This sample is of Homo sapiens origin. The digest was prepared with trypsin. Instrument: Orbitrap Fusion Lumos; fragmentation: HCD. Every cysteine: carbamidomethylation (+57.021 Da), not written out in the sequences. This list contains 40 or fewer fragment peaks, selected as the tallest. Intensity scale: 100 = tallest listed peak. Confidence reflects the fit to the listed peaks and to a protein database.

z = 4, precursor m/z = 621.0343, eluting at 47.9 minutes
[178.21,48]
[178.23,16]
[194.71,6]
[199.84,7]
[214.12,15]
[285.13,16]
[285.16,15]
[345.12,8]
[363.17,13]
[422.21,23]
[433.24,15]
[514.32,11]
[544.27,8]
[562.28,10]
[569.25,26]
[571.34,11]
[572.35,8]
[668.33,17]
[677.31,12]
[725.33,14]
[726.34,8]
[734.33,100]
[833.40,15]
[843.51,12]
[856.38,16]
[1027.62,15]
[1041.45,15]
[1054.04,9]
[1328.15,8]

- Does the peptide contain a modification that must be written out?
  Yes, this peptide carries oxidation on M5 and a diglycine remnant of ubiquitin on K11.

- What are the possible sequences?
  HQGVM(ox)VGMGQK(gg)DSYVGDEAQSK
Assignment confidence: very high

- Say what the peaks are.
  {"y7": 734.33, "b5": 569.25, "b4": 422.21, "b6": 668.33, "b5 2+": 285.13, "b8": 856.38, "y4": 433.24, "y8": 833.40, "b10": 1041.45, "b7": 725.33, "b7 2+": 363.17, "y6": 677.31, "y5": 562.28, "y5-H2O": 544.27}

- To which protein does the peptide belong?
  Actin, cytoplasmic 2 (ACTG1, P63261), residues 40 to 61; it is shared, with other genes numbering 5.

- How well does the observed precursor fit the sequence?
  The computed m/z is 621.0338; the error is therefore +0.8 ppm.

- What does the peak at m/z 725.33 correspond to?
  The ion at m/z 725.33 is b7, corresponding to the first 7 residues (HQGVMVG), charge 1+.

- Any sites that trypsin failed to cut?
  Missed sites: 0.